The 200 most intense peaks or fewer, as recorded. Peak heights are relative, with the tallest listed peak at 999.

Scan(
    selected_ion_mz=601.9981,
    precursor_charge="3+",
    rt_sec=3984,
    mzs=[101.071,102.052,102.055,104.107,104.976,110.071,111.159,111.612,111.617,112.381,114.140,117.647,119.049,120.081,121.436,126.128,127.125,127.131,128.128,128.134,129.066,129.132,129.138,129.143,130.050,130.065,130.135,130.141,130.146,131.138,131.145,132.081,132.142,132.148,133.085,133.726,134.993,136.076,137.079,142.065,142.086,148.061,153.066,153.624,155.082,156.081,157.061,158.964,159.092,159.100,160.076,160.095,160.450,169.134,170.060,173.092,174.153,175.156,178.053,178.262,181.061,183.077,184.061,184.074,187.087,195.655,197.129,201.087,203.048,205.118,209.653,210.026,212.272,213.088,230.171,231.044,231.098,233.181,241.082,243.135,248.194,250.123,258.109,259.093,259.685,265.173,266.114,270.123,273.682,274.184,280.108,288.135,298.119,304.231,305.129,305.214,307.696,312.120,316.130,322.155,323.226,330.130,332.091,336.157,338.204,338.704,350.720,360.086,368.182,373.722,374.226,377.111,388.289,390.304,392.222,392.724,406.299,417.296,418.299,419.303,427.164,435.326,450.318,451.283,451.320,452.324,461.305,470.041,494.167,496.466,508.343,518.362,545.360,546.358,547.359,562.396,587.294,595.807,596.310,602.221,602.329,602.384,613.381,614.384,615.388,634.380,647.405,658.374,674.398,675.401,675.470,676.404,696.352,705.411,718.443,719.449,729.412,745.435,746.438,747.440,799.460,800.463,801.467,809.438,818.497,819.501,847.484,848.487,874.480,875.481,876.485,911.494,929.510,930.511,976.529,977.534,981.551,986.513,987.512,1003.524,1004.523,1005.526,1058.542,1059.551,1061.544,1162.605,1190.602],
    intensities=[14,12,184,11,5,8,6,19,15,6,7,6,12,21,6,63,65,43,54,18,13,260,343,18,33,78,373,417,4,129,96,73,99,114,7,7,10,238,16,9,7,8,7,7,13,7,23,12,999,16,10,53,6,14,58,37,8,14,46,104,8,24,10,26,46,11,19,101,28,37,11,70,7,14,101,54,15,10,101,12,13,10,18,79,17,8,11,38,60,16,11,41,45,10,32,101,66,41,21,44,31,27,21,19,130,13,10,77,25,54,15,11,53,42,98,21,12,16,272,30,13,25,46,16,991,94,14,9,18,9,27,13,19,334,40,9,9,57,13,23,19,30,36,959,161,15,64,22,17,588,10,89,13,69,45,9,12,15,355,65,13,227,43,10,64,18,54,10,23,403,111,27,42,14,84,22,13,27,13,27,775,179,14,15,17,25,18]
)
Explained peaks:
451.320,y1 +K[+304.2071]
614.384,y2 +Y
307.696,y2++
800.463,y3 +W
929.510,y4 +E
1058.542,y5 +E
418.299,b1 +[+304.2071]-L
546.358,b2 +Q
675.401,b3 +E
746.438,b4 +A
875.481,b5 +E
1004.523,b6 +E
1190.602,b7 +W
392.222,y3-NH3++
911.494,y4-H2O
658.374,b3-NH3
729.412,b4-NH3
986.513,b6-H2O
390.304,a1
518.362,a2
647.405,a3
718.443,a4
847.484,a5
976.529,a6
1162.605,a7
173.092,internal EA-CO
183.077,internal EA-H2O
201.087,internal EA
231.098,internal EE-CO
241.082,internal EE-H2O
258.109,internal QE
259.093,internal EE
288.135,internal EW-CO
298.119,internal EW-H2O
312.120,internal EAE-H2O
316.130,internal EW
330.130,internal EAE
101.071,imm Q
102.055,imm E
136.076,imm Y
159.092,imm W
305.214,intact tag
126.128,reporter
127.125,reporter
127.131,reporter
128.128,reporter
128.134,reporter
129.132,reporter
129.138,reporter
129.143,reporter
130.135,reporter
130.141,reporter
130.146,reporter
131.138,reporter
131.145,reporter
132.142,reporter
132.148,reporter
137.079,imm Y 13C
160.095,imm W 13C
392.724,y3-NH3++ 13C
419.303,b1 13C
452.324,y1 13C
547.359,b2 13C
615.388,y2 13C
676.404,b3 13C
719.449,a4 13C
747.440,b4 13C
801.467,y3 13C
848.487,a5 13C
876.485,b5 13C
930.511,y4 13C
977.534,a6 13C
987.512,b6-H2O 13C
1005.526,b6 13C
1059.551,y5 13C
Best hit: [+304.2071]-LQEAEEWYK[+304.2071] (99%)
Formula: C71[13C]14H128N14[15N]4O24
Theoretical neutral mass: 1802.9700 Da
Error: +1.4 ppm
Bonds covered: 8 of 8
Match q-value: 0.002
Precursor neutral mass: 1802.972 Da
Residues the ladder does not order: none

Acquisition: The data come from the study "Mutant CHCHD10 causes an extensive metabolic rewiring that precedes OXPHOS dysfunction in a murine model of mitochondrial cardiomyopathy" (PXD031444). The sample originates from Mus musculus. Sample details: material: heart. Digestion: trypsin. Instrument: Orbitrap Fusion Lumos, HCD.